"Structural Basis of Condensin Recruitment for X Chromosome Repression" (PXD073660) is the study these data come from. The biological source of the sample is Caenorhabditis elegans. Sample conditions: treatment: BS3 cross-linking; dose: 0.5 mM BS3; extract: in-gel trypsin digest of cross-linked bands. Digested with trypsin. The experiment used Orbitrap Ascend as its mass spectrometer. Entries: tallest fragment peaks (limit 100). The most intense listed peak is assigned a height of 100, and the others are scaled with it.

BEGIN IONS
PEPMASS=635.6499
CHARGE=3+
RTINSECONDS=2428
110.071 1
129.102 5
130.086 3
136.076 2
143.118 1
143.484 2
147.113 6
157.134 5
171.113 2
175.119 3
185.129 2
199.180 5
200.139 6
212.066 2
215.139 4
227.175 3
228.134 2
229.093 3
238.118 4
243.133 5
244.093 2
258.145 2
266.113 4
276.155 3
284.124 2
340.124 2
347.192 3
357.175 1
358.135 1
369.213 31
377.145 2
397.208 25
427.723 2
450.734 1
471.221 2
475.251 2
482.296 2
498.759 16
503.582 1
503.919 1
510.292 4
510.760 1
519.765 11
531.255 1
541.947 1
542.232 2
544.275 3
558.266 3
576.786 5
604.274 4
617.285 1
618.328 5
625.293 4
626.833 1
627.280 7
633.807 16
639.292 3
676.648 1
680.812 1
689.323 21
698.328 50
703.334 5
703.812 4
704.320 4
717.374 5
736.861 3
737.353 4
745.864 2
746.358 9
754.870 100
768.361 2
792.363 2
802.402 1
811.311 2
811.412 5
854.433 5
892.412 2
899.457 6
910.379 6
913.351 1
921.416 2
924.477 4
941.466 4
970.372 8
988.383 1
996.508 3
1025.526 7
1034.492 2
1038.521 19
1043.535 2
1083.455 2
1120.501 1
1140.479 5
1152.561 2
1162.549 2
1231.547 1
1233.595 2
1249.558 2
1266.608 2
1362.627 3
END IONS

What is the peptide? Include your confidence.
(pyro)-QTAIIENNPSHLEQAEK - very strong, 99%

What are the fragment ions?
imm(H) 110.071 | y1-H2O 129.102 | y1-NH3 130.086 | y1 147.113 | internal-AI-CO 157.134 | internal-AI 185.129 | internal-II-CO 199.180 | internal-IE-CO 215.139 | internal-II 227.175 | internal-NN 229.093 | internal-IE 243.133 | internal-EN 244.093 | y2-H2O 258.145 | b3-H2O 266.113 | y2 276.155 | b3 284.124 | internal-ENN-H2O 340.124 | y3 347.192 | internal-IEN 357.175 | internal-ENN 358.135 | a4 369.213 | b4 397.208 | y7++ 427.723 | internal-IENN 471.221 | y4 475.251 | a5 482.296 | b5 510.292 | y9-H2O++ 510.760 | y9++ 519.765 | y10++ 576.786 | y11-NH3++ 625.293 | y11++ 633.807 | y12-H2O++ 689.323 | y12++ 698.328 | y6 717.374 | y13-H2O++ 745.864 | y13-NH3++ 746.358 | y13++ 754.870 | y14-H2O++ 802.402 | y14++ 811.412 | y7 854.433 | y8 941.466 | y9 1038.521 | y10 1152.561 | y11 1266.608